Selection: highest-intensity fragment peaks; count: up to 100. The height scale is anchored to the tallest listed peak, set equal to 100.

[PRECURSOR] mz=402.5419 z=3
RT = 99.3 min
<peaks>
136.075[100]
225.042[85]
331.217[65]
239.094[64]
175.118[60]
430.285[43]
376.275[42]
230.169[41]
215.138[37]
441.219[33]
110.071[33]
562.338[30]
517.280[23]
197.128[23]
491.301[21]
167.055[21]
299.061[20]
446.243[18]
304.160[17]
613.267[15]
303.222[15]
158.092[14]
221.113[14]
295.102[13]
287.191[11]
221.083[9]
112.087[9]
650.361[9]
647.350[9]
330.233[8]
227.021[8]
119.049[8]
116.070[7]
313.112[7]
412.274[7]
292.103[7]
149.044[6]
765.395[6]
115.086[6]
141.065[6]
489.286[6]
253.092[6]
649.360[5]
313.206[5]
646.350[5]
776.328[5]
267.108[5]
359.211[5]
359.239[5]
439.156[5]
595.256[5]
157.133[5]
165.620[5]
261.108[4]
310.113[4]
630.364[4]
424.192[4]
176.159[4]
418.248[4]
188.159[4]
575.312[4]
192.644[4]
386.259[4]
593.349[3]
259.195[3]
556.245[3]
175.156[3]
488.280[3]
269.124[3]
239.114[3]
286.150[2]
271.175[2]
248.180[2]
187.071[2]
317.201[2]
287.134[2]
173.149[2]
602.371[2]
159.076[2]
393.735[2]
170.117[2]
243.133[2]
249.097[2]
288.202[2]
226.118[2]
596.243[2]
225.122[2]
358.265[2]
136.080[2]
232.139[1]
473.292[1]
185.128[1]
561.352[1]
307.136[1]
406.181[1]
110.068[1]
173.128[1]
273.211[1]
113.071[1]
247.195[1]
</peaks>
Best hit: [+229.1629]-TVYGDHER, very strong
Modified residues: a TMT 6/10/11-plex tag on the N-terminus
Error: -0.1 ppm
Explained intensity: 44%
Backbone bonds with an ion: 7 of 7
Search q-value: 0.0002
From protein: acetate--CoA ligase (CHLRE_01g055408v5, A8JCQ8)
Location: 528-535
Organism: Chlamydomonas reinhardtii
Neutral mass: 1204.604 Da
Residues the ladder does not order: none
Peak labels:
- 175.118: y1
- 304.160: y2
- 441.219: y3
- 221.113: y3^2
- 556.245: y4
- 613.267: y5
- 307.136: y5^2
- 776.328: y6
- 331.217: b1
- 430.285: b2
- 593.349: b3
- 765.395: b5
- 158.092: y1-NH3
- 286.150: y2-H2O
- 287.134: y2-NH3
- 424.192: y3-NH3
- 595.256: y5-H2O
- 596.243: y5-NH3
- 412.274: b2-H2O
- 303.222: a1
- 310.113: int(GDH)
- 439.156: int(GDHE)
- 110.071: imm(H)
- 112.087: imm(R-NH3)
- 136.075: imm(Y)
- 230.169: intact tag

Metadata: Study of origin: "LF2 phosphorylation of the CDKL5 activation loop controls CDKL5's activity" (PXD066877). The biological material was derived from Chlamydomonas reinhardtii. Conditions of this sample: method: TMT 6-plex, Q Exactive Plus. The protease here was trypsin. Frag. method: HCD.